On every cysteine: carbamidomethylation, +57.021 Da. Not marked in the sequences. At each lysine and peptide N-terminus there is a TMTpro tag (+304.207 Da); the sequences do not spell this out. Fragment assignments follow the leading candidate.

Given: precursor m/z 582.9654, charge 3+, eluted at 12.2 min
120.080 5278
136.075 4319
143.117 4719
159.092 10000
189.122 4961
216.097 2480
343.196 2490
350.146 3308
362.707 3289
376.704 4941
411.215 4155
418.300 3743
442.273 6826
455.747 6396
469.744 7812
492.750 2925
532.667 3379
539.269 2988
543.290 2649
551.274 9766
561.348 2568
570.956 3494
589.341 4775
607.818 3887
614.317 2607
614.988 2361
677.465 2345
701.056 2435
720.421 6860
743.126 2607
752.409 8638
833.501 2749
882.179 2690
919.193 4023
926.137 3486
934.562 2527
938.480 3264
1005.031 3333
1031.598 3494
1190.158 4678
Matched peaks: y2 (189.12); b1 (442.27); b2 (589.34); b3 (752.41); b3(2+) (376.70); b4 (938.48); b4(2+) (469.74); b5(2+) (551.27); b6(2+) (607.82); a2 (561.35); int TN (216.10); int YW (350.15); imm F (120.08); imm Y (136.08); imm W (159.09)
Call: HFYWYLTNEGI [very strong]
Elemental formula: C79[13C]7H116N16[15N]2O21
Share of listed intensity explained: 49%
Backbone bonds with an ion: 7 of 10
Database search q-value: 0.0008
Termini: one end was not made by the enzyme
Residues whose order the peaks leave open: T7-E9, G10-I11

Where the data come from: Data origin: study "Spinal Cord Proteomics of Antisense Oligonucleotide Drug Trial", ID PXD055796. The specimen is from Homo sapiens. Sample details: run type: fraction series; material: spinal cord tissue; extract: high-pH reversed-phase peptide fraction; fraction: 05. Cleaved with trypsin. The peptide ions were fragmented by HCD; the mass spectrometer was Orbitrap Astral.